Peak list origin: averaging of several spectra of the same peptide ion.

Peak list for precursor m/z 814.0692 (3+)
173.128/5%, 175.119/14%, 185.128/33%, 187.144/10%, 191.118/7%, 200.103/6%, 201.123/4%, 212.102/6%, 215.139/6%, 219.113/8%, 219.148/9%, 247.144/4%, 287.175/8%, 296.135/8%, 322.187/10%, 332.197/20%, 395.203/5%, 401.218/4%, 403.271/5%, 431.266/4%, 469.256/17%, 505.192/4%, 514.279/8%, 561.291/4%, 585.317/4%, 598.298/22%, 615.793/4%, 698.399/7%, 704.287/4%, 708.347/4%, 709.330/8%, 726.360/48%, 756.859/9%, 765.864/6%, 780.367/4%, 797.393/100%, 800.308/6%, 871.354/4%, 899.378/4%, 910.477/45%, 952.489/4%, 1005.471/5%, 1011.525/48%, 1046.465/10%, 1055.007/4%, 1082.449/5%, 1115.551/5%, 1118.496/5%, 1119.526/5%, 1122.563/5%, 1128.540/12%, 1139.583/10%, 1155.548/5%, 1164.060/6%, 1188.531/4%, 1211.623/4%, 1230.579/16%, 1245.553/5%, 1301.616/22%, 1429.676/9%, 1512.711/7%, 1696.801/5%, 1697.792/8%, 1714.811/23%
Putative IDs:
#1 IAFVTGHPEYDAQTLAQEFFR (confidence 99%)
Mods: none; Monoisotopic mass: 2439.1859 Da; Share of listed intensity explained: 83%; Protein: Homoserine O-succinyltransferase (metAS, P07623); Residues: 229-249; Residues whose order the peaks leave open: T5-E9
Ion assignments: VT-CO internal (173.128) | y1 (175.119) | b2 (185.128) | TL-CO internal (187.144) | AF-CO internal (191.118) | AQ internal (200.103) | VT internal (201.123) | TL internal (215.139) | AF internal (219.113) | FV-CO internal (219.148) | FV internal (247.144) | TGH internal (296.135) | y2 (322.187) | b3 (332.197) | VTGH internal (395.203) | a4 (403.271) | b4 (431.266) | y3 (469.256) | PEYD internal (505.192) | y9-H2O^2 (561.291) | y4 (598.298) | b11^2 (615.793) | PEYDAQ internal (704.287) | y5-H2O (708.347) | y5-NH3 (709.330) | y5 (726.360) | b14-H2O^2 (756.859) | b14^2 (765.864) | y6-NH3 (780.367) | y6 (797.393) | y7 (910.477) | b9 (952.489) | y17^2 (1005.471) | y8 (1011.525) | y18^2 (1055.007) | b10 (1115.551) | y19-H2O^2 (1119.526) | y9-NH3 (1122.563) | y19^2 (1128.540) | y9 (1139.583) | y20-NH3^2 (1155.548) | y20^2 (1164.060) | b11 (1230.579) | b12 (1301.616) | b13 (1429.676) | b14-H2O (1512.711)

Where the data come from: Sampled organism(s): Escherichia coli. Frag. method: HCD.